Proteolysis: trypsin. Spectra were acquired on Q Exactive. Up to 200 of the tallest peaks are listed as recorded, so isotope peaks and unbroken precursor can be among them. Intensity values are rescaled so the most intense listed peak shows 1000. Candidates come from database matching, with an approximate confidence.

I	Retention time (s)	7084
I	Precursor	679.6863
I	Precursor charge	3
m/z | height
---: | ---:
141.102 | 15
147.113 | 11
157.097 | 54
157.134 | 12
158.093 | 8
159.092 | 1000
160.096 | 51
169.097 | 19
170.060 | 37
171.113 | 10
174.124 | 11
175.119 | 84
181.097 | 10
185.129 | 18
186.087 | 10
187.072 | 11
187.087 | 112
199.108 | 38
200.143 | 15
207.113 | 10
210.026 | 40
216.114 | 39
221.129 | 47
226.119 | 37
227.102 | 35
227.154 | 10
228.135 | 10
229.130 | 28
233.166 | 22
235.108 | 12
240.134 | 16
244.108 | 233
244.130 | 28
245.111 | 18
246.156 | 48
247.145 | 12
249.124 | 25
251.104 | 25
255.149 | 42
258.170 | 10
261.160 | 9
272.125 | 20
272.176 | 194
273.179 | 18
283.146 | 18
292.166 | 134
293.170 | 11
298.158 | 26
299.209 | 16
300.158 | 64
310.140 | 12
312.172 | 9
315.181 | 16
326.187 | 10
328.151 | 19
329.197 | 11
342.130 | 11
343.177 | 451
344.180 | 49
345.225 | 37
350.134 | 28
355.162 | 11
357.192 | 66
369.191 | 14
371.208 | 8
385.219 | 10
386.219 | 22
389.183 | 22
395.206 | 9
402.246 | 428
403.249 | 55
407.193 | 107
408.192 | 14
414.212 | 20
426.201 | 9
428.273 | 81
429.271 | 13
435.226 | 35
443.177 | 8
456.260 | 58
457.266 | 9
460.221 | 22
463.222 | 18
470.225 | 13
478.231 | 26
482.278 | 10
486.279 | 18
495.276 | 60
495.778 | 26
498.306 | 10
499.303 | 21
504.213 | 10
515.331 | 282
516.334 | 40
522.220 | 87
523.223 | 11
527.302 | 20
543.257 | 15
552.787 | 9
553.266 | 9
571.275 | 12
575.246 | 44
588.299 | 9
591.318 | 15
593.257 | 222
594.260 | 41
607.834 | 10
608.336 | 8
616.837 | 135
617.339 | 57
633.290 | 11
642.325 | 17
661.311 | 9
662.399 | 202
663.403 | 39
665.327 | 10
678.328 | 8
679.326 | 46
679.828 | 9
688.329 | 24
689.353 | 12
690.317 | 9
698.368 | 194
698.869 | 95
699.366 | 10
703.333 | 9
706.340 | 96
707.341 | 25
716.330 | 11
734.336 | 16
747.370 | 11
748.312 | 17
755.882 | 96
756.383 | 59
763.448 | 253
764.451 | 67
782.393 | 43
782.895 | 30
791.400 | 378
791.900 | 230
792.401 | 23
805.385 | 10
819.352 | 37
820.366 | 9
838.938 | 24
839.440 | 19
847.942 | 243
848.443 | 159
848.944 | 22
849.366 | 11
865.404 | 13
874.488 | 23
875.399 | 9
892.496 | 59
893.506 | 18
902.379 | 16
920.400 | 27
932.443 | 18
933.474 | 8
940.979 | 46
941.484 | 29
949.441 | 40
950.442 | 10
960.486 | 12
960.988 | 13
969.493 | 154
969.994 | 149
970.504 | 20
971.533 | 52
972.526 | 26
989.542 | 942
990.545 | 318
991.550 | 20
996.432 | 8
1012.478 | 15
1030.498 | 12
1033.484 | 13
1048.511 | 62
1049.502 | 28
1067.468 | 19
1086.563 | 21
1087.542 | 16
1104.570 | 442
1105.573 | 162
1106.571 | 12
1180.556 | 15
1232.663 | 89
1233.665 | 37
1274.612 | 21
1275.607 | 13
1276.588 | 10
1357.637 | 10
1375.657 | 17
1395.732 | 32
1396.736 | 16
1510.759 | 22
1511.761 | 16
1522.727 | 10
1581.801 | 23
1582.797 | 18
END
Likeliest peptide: VGWIADYKDPETFLGVAR
Assignment confidence: 0.99
Lower-ranked matches: n/a
Modifications: none
Monoisotopic mass: 2036.0367 Da
Mass error: +0.2 ppm
Share of listed intensity explained: 82%
Bond coverage: 17 of 17
Precursor neutral mass: 2036.037 Da
Assignments: b2 157.10 | internal-IA-CO 157.13 | y1-NH3 158.09 | immonium W 159.09 | immonium W 13C 160.10 | internal-LG 171.11 | y1 175.12 | internal-IA 185.13 | internal-AD 187.07 | internal-PE-CO 199.11 | internal-GW-CO 216.11 | internal-TF-CO 221.13 | internal-PE 227.10 | internal-GVA 228.14 | y2-NH3 229.13 | internal-FL-CO 233.17 | internal-GW 244.11 | internal-KD 244.13 | internal-GW 13C 245.11 | y2 246.16 | internal-TF 249.12 | y5++ 258.17 | internal-FL 261.16 | internal-YK 292.17 | internal-YK 13C 293.17 | internal-IAD 300.16 | internal-PET-H2O 310.14 | a3 315.18 | internal-PET 328.15 | internal-DPE 342.13 | b3 343.18 | b3 13C 344.18 | y3 345.23 | internal-ADY 350.13 | internal-GWI 357.19 | internal-WIA 371.21 | y4-NH3 385.22 | y4 402.25 | y4 13C 403.25 | internal-DYK 407.19 | internal-DPET 443.18 | b4 456.26 | b4 13C 457.27 | internal-IADY 463.22 | internal-KDPE 470.23 | internal-ADYK 478.23 | y9++ 495.28 | y9++ 13C 495.78 | y5-NH3 498.31 | a5 499.30 | y5 515.33 | y5 13C 516.33 | internal-DYKD 522.22 | internal-DYKD 13C 523.22 | b5 527.30 | y10++ 552.79 | y11-H2O++ 607.83 | y11-H2O++ 13C 608.34 | y11++ 616.84 | y11++ 13C 617.34 | b6 642.33 | y6 662.40 | y6 13C 663.40 | b12++ 688.33 | y12++ 698.37 | y12++ 13C 698.87 | y12++ 13C2 699.37 | y13-NH3++ 747.37 | y13++ 755.88 | y13++ 13C 756.38 | y7 763.45 | y7 13C 764.45 | y14-H2O++ 782.39 | y14-H2O++ 13C 782.90 | y14++ 791.40 | y14++ 13C 791.90 | y14++ 13C2 792.40 | b7 805.39 | y15-H2O++ 838.94 | y15-H2O++ 13C 839.44 | y15++ 847.94 | y15++ 13C 848.44 | y15++ 13C2 848.94 | y8-H2O 874.49 | y8 892.50 | y8 13C 893.51 | y16++ 940.98 | y16++ 13C 941.48 | y17-H2O++ 960.49 | y17-H2O++ 13C 960.99 | y17++ 969.49 | y17++ 13C 969.99 | y17++ 13C2 970.50 | y9-H2O 971.53 | y9 989.54 | y9 13C 990.55 | y9 13C2 991.55 | b9-H2O 1030.50 | b9 1048.51 | y10-H2O 1086.56 | y10-NH3 1087.54 | y10 1104.57 | y10 13C 1105.57 | y10 13C2 1106.57 | y11 1232.66 | y11 13C 1233.67 | b11 1274.61 | b11 13C 1275.61 | b12-H2O 1357.64 | b12 1375.66 | y12 1395.73 | y12 13C 1396.74 | y13 1510.76 | y13 13C 1511.76 | b13 1522.73 | y14 1581.80 | y14 13C 1582.80